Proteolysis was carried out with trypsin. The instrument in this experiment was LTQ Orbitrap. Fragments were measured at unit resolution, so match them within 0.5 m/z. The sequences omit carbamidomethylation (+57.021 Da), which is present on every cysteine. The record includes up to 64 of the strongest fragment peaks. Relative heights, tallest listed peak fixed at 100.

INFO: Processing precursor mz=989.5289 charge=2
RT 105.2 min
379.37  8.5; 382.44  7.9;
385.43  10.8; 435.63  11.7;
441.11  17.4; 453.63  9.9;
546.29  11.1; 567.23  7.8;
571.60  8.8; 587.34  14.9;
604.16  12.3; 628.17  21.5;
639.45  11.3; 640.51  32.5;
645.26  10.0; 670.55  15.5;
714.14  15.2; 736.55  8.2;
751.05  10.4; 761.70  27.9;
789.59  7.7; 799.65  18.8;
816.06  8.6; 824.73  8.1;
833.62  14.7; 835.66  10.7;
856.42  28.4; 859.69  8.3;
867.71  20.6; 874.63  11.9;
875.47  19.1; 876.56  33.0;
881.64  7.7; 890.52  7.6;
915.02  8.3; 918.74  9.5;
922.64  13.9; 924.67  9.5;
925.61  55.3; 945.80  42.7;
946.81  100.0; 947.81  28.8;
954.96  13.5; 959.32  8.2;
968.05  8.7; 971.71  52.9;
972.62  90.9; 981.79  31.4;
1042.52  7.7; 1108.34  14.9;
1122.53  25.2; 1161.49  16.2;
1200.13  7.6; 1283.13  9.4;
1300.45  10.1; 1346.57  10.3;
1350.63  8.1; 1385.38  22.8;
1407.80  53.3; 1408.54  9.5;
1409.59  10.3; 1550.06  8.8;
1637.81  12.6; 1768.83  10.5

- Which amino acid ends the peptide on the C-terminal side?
  Lysine (K)

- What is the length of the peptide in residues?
  The peptide has 19 residues.

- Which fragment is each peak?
  670.55	y6
799.65	y7 +E
856.42	y8 +G
1042.52	y10 +DA
714.14	y14^2
736.55	b7
835.66	b8 +V
1122.53	b11 +TDA
1407.80	b14 +GEV
1637.81	b16 +TE
1768.83	b17 +M
874.63	y17-H2O^2

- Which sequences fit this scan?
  {"VLPLEALVTDAGEVTEMGK[+6.0201]": 0.99}